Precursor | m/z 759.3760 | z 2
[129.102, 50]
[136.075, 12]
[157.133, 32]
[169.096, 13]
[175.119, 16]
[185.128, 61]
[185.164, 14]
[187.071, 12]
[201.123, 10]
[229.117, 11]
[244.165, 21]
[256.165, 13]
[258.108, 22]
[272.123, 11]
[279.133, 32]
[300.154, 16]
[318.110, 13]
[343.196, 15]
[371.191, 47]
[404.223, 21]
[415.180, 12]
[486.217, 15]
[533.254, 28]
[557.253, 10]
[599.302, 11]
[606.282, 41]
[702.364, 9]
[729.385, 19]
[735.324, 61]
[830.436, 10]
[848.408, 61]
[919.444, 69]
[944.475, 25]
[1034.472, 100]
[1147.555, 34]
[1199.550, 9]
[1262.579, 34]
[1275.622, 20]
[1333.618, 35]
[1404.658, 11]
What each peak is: 175.119 (y1 +R), 404.223 (y3 +QT), 606.282 (y5 +SD), 735.324 (y6 +E), 848.408 (y7 +L), 919.444 (y8 +A), 1034.472 (y9 +D), 1147.555 (y10 +L), 1262.579 (y11 +D), 1333.618 (y12 +A), 1404.658 (y13 +A), 185.128 (b2 +IA), 256.165 (b3 +A), 371.191 (b4 +D), 599.302 (b6 +LD), 157.133 (a2), 343.196 (a4), 187.071 (AD internal), 201.123 (DL-CO internal), 229.117 (DL internal), 258.108 (AAD internal), 300.154 (ADL internal), 415.180 (ADLD internal)
Possible sequences:
#1 IAADLDALESDQTR | 99%
PTMs: none | Precursor error: +0.3 ppm | Share of listed intensity explained: 71% | Source protein: U5 small nuclear ribonucleoprotein 200 kDa helicase (LOC116302199, A0A6P8IKU8) | Location: 382-395 | Order taken from the database: S10-D11, Q12-T13

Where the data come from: This one is from Actinia fragacea. Conditions of this sample: material: nematocysts; extract: SDT buffer protein extract, trypsin digest. Cleavage enzyme: trypsin. Recorded on Q Exactive HF.